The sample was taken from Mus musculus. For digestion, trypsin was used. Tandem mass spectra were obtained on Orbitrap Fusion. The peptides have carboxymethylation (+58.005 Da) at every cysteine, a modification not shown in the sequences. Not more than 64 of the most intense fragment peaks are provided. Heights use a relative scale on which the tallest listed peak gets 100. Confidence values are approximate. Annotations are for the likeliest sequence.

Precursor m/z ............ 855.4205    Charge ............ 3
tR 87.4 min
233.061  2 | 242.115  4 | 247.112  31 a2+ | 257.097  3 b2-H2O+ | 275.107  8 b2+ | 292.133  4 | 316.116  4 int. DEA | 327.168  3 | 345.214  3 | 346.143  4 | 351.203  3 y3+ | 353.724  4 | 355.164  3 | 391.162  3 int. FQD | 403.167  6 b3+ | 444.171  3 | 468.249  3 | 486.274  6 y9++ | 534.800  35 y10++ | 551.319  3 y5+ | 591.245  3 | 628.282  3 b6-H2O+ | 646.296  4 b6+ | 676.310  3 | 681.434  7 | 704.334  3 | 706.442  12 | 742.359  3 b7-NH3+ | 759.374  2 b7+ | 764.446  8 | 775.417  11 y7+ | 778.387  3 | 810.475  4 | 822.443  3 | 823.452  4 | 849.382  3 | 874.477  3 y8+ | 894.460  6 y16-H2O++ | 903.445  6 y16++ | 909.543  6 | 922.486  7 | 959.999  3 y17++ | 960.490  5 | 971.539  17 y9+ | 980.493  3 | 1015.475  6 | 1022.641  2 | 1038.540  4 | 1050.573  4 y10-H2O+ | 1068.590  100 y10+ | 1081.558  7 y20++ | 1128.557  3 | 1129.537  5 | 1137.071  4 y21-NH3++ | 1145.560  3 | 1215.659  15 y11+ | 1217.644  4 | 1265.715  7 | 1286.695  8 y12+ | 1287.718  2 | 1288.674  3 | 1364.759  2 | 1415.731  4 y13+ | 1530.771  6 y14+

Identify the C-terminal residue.
K (lysine).

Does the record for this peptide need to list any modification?
No, none to report.

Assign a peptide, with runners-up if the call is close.
CLQSGVLFQDEAFPPVSHSLGFK
Estimated probability: 99%